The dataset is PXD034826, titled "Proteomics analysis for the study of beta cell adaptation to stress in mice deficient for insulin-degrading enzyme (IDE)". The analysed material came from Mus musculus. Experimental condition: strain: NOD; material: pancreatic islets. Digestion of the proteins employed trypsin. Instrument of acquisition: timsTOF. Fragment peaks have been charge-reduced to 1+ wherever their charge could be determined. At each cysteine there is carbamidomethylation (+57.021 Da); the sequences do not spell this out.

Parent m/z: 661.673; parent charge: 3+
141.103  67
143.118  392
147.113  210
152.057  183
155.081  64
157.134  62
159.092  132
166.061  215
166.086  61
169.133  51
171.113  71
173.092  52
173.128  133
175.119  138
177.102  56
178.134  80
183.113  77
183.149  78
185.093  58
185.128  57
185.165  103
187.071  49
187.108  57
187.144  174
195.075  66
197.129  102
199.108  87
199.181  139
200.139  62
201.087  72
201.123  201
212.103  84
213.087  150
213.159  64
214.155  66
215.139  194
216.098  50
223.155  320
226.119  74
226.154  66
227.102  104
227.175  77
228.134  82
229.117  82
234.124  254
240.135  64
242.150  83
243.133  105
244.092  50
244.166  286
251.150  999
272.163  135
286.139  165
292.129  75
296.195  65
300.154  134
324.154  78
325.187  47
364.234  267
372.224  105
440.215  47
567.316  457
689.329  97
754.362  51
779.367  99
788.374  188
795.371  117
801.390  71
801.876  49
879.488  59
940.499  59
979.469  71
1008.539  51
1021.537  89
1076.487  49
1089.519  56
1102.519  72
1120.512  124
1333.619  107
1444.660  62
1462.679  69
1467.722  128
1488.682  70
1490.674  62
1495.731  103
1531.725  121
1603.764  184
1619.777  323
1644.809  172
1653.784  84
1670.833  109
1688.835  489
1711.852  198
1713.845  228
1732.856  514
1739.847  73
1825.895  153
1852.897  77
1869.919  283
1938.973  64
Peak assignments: nothing assigned
Proposed peptide: not identified
Neutral mass: 1981.997 Da